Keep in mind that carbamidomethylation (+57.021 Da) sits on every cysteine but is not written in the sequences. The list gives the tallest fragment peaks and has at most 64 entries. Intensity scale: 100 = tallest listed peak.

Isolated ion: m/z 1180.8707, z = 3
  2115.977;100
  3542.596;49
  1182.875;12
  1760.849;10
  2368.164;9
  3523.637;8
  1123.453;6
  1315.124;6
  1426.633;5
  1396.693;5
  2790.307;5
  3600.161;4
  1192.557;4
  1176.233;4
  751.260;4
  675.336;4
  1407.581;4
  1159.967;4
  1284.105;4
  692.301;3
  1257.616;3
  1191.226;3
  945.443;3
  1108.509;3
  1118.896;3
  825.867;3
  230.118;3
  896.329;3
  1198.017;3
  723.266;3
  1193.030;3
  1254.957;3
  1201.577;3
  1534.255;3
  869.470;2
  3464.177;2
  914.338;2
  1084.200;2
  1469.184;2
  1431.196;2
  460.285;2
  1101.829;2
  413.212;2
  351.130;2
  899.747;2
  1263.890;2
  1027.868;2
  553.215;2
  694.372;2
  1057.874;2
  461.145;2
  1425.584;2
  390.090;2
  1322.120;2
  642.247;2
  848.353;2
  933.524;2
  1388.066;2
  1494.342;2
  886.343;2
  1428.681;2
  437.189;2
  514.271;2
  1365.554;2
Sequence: ETCSCLYNINAVPEEPHTIQQDMLCAGYVK (0.60) / something unlisted (0.40)
Precursor neutral mass: 3539.590 Da
Fragment assignments: 2115.977 = y18+; 1760.849 = y15+; 1123.453 = b9-H2O+; 2790.307 = y24+; 751.260 = b6+; 1407.581 = b12-H2O+; 945.443 = y16++; 896.329 = b7-H2O+; 914.338 = b7+; 413.212 = internal-NINA; 886.343 = a7+

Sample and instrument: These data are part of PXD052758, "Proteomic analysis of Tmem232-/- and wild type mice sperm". organism=Mus musculus. Digested with trypsin. Instrument of acquisition: timsTOF Pro. Charge deconvolution was applied to those fragments whose charge was readable.